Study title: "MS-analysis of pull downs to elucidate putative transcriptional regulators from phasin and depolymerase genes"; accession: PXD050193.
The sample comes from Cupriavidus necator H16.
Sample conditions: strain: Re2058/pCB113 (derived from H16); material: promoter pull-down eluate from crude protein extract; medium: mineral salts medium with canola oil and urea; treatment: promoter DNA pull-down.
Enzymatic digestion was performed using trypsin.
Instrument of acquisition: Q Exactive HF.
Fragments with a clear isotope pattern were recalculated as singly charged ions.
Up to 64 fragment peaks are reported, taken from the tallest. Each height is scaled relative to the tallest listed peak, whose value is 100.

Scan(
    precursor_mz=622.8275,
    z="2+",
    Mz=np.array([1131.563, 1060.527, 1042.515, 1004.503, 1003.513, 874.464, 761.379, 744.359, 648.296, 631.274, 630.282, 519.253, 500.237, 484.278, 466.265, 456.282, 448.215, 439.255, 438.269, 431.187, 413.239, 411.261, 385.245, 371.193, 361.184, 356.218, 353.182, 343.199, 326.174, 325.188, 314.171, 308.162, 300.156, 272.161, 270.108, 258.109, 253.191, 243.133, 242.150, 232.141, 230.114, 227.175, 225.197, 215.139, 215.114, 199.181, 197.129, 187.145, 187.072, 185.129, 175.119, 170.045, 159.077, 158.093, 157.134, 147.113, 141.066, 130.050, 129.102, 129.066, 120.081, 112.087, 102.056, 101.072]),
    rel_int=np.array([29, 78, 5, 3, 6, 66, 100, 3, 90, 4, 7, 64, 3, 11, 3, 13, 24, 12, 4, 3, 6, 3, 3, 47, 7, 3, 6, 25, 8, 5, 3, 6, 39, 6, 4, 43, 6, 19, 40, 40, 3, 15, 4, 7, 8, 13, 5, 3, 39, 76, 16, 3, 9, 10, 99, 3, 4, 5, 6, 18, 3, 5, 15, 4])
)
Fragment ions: 175.119 is y1 | 232.141 is y2 | 361.184 is y3 | 448.215 is y4 | 519.253 is y5 | 648.296 is y6 | 761.379 is y7 | 874.464 is y8 | 1003.513 is y9 | 1060.527 is y10 | 1131.563 is y11 | 185.129 is b2 | 242.150 is b3 | 371.193 is b4 | 484.278 is b5 | 158.093 is y1-17 | 215.114 is y2-17 | 431.187 is y4-17 | 630.282 is y6-18 | 631.274 is y6-17 | 744.359 is y7-17 | 1042.515 is y10-18 | 353.182 is b4-18 | 466.265 is b5-18 | 157.134 is a2 | 343.199 is a4 | 456.282 is a5 | 101.072 is int. AG-28 | 129.066 is int. AG | 141.066 is int. AS-18 | 159.077 is int. AS | 187.072 is int. GE | 199.181 is int. LL-28 | 215.139 is int. EL-28 | 227.175 is int. LL | 243.133 is int. EL | 258.109 is int. AGE | 300.156 is int. GEL | 314.171 is int. LEA | 356.218 is int. ELL | 413.239 is int. GELL | 102.056 is imm(E) | 112.087 is imm(R-17)
ID: LAGELLEASEGR (high)
Modifications: none
Formula: C52H89N15O20
Intensity explained: 92%
Bonds covered: 11 of 11
From protein: Small ribosomal subunit protein uS7 (rpsG, Q0K610)
Taxon: Cupriavidus necator
Residues the ladder does not order: none